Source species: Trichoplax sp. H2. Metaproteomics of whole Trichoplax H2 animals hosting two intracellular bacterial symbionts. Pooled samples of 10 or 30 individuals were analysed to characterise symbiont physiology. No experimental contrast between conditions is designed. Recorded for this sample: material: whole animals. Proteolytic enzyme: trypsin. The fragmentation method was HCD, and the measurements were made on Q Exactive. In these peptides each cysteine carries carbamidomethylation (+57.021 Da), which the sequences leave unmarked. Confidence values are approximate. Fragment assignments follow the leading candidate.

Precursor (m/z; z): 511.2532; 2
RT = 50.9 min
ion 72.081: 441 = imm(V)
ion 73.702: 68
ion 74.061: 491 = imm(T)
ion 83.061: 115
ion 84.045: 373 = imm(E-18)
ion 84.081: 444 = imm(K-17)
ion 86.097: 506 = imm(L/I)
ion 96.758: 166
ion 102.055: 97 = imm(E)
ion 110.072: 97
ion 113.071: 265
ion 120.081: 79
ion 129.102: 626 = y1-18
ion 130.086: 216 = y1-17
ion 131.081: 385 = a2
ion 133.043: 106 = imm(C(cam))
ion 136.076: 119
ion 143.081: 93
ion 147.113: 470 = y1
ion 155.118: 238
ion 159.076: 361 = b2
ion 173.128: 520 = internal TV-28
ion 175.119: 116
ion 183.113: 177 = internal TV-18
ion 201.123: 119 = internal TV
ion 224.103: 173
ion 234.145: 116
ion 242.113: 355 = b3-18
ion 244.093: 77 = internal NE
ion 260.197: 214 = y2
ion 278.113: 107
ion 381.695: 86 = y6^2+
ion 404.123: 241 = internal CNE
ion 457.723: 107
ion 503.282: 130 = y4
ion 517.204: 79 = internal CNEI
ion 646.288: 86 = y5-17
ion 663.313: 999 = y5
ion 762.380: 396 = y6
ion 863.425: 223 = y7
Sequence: ASTVCNEIK (confidence 99%)
Mods: only the fixed ones
Elemental formula: C41H72N12O16S
Calculated mass: 1020.4910 Da
Mass error: +0.8 ppm
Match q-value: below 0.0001
From protein: SH3 domain-containing protein (TRIADDRAFT_59503, B3S5L2)
Position in protein: 212-220
Residues whose order the peaks leave open: A1-S2, N6-E7